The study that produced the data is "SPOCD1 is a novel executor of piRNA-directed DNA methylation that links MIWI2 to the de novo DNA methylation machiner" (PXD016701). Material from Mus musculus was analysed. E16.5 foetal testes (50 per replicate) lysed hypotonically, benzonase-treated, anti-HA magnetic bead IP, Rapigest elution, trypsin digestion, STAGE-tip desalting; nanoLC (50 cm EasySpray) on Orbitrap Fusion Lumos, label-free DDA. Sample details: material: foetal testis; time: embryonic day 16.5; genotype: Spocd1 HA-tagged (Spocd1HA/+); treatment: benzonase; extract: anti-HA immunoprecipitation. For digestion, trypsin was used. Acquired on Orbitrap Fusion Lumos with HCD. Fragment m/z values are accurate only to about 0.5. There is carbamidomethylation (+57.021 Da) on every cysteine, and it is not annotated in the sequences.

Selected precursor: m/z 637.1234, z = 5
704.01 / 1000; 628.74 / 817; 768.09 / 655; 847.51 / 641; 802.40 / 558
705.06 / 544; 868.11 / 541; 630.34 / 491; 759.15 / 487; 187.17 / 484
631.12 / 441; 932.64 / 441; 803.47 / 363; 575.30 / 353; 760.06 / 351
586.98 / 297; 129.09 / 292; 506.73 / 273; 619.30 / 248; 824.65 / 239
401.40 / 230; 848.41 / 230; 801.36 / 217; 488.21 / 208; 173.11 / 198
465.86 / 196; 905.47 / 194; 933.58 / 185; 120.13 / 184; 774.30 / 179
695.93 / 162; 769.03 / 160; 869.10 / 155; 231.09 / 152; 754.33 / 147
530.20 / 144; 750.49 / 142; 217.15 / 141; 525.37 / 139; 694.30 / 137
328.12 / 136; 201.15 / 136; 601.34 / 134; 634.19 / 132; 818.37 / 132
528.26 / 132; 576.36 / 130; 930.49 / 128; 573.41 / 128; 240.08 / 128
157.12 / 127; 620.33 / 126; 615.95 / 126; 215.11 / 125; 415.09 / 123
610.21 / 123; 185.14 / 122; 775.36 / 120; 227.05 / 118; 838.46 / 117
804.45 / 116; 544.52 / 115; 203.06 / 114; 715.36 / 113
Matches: {"M[+15.9949]KLVSPETEASEESLQFSLEKPTTAERK": 0.99}
Modified residues: oxidation on M1
Formula: C136H225N35O50S
Precursor error: -1.7 ppm
Explained intensity: 42%
Cleavages seen: 11 of 27
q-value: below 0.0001
Neutral mass: 3180.581 Da
Stretches of unproven order: M1-V4, P6-E7, T8-E12, S14-Q16, P22-K28
Assignments:
802.40: y(7)
930.49: y(8)
465.86: y(8)^2+
530.20: y(9)^2+
586.98: y(10)^2+
630.34: y(11)^2+
704.01: y(12)^2+
868.11: y(15)^2+
932.64: y(16)^2+
488.21: b(4)
575.30: b(5)
801.36: b(7)
401.40: b(7)^2+
129.09: y(1)-H2O
768.09: b(14)^2+ or y(13)^2+
824.65: y(14)^2+ or b(15)^2+
120.13: immonium F
576.36: b(5) M+1
803.47: y(7) M+1